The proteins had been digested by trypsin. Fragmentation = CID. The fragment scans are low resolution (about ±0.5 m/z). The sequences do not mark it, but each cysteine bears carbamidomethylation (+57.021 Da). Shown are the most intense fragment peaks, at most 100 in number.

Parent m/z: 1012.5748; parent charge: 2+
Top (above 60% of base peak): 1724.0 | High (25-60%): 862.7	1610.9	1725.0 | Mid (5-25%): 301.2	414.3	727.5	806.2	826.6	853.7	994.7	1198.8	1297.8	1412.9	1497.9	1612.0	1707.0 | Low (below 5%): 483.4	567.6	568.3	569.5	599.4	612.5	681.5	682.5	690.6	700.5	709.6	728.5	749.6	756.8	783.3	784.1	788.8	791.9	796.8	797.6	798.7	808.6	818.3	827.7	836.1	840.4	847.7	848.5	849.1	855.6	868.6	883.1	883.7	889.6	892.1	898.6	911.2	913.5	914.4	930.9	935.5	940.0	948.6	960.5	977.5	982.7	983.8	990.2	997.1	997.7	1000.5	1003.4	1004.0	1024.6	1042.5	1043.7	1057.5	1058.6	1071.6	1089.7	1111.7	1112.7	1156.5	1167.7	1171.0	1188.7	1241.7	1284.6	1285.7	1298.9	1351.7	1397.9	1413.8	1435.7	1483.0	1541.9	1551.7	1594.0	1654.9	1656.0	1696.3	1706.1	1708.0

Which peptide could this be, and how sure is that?
KLQLEDVSENKNVIIPGK [99%]

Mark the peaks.
y3 at 301.2; y4 at 414.3; y8 at 868.6; y9 at 982.7; y10 at 1111.7; y11 at 1198.8; y12 at 1297.8; y13 at 1412.9; y14 at 1541.9; y16(2+) at 892.1; y17(2+) at 948.6; b4 at 483.4; b5 at 612.5; b6 at 727.5; b7 at 826.6; b8 at 913.5; b9 at 1042.5; b10 at 1156.5; b11 at 1284.6; b13 at 1497.9; b14 at 1610.9; b14(2+) at 806.2; b15 at 1724.0; b15(2+) at 862.7; b14-NH3 at 1594.0; b15-H2O at 1706.1; b15-NH3 at 1707.0; b6 13C at 728.5; b7 13C at 827.7; y9 13C at 983.8; b9 13C at 1043.7; b11 13C at 1285.7; y12 13C at 1298.9; y13 13C at 1413.8; b14 13C at 1612.0; b15-NH3 13C at 1708.0; b15 13C at 1725.0

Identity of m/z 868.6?
The ion observed at m/z 868.6 is y8. It represents the last 8 residues (KNVIIPGK), charge 1+.

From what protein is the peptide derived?
Beta sliding clamp (dnaN, P0A024), residues 189 to 206; it is shared, with other genes numbering 1.

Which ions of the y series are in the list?
y3, y4, y8, y9, y10, y11, y12, y13, y14, y16 and y17.